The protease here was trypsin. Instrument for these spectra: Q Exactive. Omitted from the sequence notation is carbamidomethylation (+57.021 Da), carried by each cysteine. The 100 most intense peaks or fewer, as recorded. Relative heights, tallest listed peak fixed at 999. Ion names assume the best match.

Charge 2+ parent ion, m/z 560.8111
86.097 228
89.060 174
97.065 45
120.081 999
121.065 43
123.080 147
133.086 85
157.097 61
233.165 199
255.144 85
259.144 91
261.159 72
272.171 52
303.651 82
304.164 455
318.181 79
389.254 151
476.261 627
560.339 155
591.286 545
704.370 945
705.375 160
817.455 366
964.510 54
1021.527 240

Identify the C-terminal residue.
That is arginine (R).

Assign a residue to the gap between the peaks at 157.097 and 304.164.
Gap: 147.067 | Match: phenylalanine (F) | Residue mass: 147.068

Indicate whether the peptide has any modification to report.
No modification to report.

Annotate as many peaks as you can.
272.171 y2 +PR | 476.261 y4 +GF | 591.286 y5 +D | 704.370 y6 +L | 817.455 y7 +L | 964.510 y8 +F | 157.097 b2 +VG | 304.164 b3 +F | 255.144 y2-NH3 | 233.165 int(FL-CO) | 261.159 int(FL) | 318.181 int(GFL) | 86.097 immonium L/I | 120.081 immonium F | 705.375 y6 isotope

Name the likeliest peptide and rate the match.
VGFLLDGFPR, confident

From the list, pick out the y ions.
y2, y4, y5, y6, y7 and y8.

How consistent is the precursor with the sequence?
Theoretical m/z 560.8111; mass error 0.0 ppm.

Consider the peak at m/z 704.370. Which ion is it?
The peak at m/z 704.370 is y6: the last 6 residues (LDGFPR), charge 1+.